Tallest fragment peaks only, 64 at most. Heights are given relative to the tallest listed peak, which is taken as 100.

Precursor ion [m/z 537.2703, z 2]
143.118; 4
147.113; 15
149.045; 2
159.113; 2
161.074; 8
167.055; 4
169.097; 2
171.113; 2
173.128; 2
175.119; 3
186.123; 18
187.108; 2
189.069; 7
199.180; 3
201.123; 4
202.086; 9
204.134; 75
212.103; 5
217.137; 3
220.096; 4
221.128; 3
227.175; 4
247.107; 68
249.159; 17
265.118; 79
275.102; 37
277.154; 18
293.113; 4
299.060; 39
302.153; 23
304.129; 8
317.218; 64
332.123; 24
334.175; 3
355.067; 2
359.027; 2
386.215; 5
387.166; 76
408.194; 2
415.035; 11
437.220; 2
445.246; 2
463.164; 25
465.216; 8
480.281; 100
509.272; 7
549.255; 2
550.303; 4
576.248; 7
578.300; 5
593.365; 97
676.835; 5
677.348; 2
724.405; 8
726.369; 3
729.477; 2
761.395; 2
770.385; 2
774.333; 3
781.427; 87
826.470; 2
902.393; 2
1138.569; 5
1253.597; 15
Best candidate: EYGMIYLGK
Est. probability: 99%
Modifications: none
Chemical formula: C50H76N10O14S
Mass error: -0.3 ppm
Residues the ladder does not order: E1-Y2
Assignments: y1 = 147.113 | y2 = 204.134 | y3 = 317.218 | y4 = 480.281 | y5 = 593.365 | y6 = 724.405 | y7 = 781.427 | b2 = 293.113 | y2-H2O = 186.123 | y2-NH3 = 187.108 | b2-H2O = 275.102 | b3-H2O = 332.123 | b4-H2O = 463.164 | b5-H2O = 576.248 | a2 = 265.118 | int(LG-CO) = 143.118 | int(GM-CO) = 161.074 | int(LG) = 171.113 | int(GM) = 189.069 | int(IY-CO) = 249.159 | int(IY) = 277.154 | int(GMI) = 302.153 | int(YLG) = 334.175 | int(MIY) = 408.194 | int(YGMI) = 465.216

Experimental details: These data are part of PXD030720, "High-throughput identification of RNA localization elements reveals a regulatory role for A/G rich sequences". Organism: Mus musculus. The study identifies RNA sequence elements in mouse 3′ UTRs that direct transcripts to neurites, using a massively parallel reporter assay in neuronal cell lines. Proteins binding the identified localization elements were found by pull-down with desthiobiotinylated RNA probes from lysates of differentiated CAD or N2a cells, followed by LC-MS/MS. Desthiobiotinylated in vitro transcribed RNA probes on streptavidin beads incubated with differentiated CAD or N2a cell lysate; eluates TCA-precipitated, microwave-assisted trypsin digestion; nanoAcquity UPLC with Q Exactive, HCD; MaxQuant label-free. Experimental condition: material: RNA pull-down eluate from differentiated neuronal cell lysate; extract: desthiobiotinylated RNA affinity purification. Proteolysis was carried out with trypsin. The instrument used was Q Exactive HF. Multiply charged fragments may be listed at their singly charged m/z, since the data were charge-deconvoluted.